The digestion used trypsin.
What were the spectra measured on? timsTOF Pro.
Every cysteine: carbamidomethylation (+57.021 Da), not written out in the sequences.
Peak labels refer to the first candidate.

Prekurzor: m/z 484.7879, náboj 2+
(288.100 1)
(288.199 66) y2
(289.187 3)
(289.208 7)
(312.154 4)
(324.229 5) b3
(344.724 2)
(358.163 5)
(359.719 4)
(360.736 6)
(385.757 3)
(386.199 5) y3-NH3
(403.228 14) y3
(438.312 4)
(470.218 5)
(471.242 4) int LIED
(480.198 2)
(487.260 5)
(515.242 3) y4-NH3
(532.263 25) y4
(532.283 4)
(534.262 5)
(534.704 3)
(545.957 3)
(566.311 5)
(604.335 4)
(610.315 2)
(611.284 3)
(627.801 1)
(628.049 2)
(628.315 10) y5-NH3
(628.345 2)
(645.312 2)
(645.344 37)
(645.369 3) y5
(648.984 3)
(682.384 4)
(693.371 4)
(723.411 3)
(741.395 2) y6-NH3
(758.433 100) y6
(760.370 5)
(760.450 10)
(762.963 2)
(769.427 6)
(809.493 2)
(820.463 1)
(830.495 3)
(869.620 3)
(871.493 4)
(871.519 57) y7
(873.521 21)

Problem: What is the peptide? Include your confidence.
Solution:
1. PLLIEDIR | 0.99